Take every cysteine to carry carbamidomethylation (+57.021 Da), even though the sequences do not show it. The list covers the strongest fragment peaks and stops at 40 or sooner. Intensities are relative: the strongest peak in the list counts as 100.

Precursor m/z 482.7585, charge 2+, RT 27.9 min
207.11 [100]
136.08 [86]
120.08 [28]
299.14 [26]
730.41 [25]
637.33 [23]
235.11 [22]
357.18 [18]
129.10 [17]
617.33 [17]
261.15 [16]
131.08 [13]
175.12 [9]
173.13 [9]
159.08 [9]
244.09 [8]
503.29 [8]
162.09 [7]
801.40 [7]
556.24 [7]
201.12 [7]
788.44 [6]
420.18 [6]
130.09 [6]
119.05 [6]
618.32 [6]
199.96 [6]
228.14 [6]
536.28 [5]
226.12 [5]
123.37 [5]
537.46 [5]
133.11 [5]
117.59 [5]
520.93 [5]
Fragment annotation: [(261.15, "y2 +NK"), (503.29, "y4 +EL"), (617.33, "y5 +N"), (730.41, "y6 +I"), (235.11, "b2 +SF"), (129.10, "y1-H2O"), (130.09, "y1-NH3"), (207.11, "a2"), (228.14, "internal IN"), (244.09, "internal NE"), (357.18, "internal INE"), (120.08, "immonium F")]
Likeliest peptide: SFINELNK (firm, 98%)
Modified residues: none
Calculated monoisotopic mass: 963.5025 Da
Mass error: -0.1 ppm
Matched intensity: 50%
Bonds covered: 4 of 7
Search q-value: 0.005
Precursor neutral mass: 963.502 Da

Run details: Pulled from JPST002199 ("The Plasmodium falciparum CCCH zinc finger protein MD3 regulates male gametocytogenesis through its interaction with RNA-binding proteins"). Experimental condition: organism: Plasmodium falciparum. The protein sample was treated with trypsin for digestion. MS/MS fragmentation: HCD.